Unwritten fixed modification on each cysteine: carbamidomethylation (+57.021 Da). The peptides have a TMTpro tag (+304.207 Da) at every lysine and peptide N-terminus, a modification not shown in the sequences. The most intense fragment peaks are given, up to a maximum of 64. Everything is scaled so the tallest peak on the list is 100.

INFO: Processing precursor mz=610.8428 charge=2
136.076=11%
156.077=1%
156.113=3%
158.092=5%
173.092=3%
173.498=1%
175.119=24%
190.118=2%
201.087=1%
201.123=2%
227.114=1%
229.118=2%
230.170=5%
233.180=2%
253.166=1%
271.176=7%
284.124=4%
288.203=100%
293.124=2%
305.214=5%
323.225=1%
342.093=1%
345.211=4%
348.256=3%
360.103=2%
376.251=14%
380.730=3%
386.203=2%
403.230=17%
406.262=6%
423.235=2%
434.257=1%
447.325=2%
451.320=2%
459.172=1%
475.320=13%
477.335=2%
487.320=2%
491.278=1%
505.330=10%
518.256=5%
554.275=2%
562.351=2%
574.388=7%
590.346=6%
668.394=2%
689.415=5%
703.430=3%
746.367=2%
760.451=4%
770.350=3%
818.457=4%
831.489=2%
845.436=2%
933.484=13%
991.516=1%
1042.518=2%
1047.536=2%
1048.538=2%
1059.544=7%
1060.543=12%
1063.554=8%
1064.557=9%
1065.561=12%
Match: AVVEDDLR
Probability: 99%
Elemental formula: C46[13C]7H90N12[15N]2O18
Precursor mass error: -1.8 ppm
Explained intensity: 61%
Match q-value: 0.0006
Neutral mass: 1219.671 Da
Peaks accounted for:
136.076=11% <?>
156.077=1% <?>
156.113=3% <?>
158.092=5% <y1-NH3>
173.092=3% <?>
173.498=1% <?>
175.119=24% <y1>
190.118=2% <?>
201.087=1% <?>
201.123=2% <VE-CO internal>
227.114=1% <?>
229.118=2% <VE internal>
230.170=5% <?>
233.180=2% <?>
253.166=1% <?>
271.176=7% <y2-NH3>
284.124=4% <?>
288.203=100% <y2>
293.124=2% <?>
305.214=5% <tag ion>
323.225=1% <?>
342.093=1% <EDD-H2O internal>
345.211=4% <?>
348.256=3% <a1>
360.103=2% <EDD internal>
376.251=14% <b1>
380.730=3% <?>
386.203=2% <y3-NH3>
403.230=17% <y3>
406.262=6% <?>
423.235=2% <?>
434.257=1% <?>
447.325=2% <a2>
451.320=2% <?>
459.172=1% <VEDD internal>
475.320=13% <b2>
477.335=2% <?>
487.320=2% <?>
491.278=1% <?>
505.330=10% <?>
518.256=5% <y4>
554.275=2% <?>
562.351=2% <?>
574.388=7% <b3>
590.346=6% <?>
668.394=2% <?>
689.415=5% <?>
703.430=3% <b4>
746.367=2% <y6>
760.451=4% <?>
770.350=3% <?>
818.457=4% <b5>
831.489=2% <?>
845.436=2% <y7>
933.484=13% <b6>
991.516=1% <?>
1042.518=2% <?>
1047.536=2% <?>
1048.538=2% <?>
1059.544=7% <?>
1060.543=12% <?>
1063.554=8% <?>
1064.557=9% <?>
1065.561=12% <?>

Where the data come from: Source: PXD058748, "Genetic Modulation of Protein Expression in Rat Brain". Species: Rattus norvegicus. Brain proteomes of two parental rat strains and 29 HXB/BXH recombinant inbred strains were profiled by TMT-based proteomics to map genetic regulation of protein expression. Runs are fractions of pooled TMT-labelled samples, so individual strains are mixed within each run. Conditions of this sample: material: whole brain. For digestion, trypsin was used. Instrument: Orbitrap Fusion; fragmentation: HCD.